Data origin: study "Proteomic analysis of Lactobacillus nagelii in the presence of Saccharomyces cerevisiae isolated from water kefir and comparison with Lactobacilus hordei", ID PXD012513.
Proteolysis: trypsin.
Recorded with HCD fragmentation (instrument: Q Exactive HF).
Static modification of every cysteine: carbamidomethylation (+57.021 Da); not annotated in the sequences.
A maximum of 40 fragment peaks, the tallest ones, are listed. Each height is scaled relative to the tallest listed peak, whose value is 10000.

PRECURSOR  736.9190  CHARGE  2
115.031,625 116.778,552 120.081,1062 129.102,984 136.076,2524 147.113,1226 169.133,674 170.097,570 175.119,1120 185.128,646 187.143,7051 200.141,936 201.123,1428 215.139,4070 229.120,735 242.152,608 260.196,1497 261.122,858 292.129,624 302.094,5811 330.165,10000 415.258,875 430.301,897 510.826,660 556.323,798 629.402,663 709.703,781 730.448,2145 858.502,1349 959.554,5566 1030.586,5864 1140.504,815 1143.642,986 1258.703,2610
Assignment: TLDIATQTAQGILK
Confidence: confident, 99%
Other contenders: nothing close
Calculated mass: 1471.8246 Da
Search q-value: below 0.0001
Organism: Liquorilactobacillus hordei
Observed mass: 1471.823 Da
Stretches of unproven order: T1-L2, A9-Q10, G11-I12
Ions assigned: 129.102 [y1-H2O], 147.113 [y1], 185.128 [IA internal], 187.143 [a2], 201.123 [LD-CO internal], 215.139 [b2], 229.120 [LD internal], 260.196 [y2], 330.165 [b3], 430.301 [y4], 629.402 [y6], 730.448 [y7], 858.502 [y8], 959.554 [y9], 1030.586 [y10], 1258.703 [y12]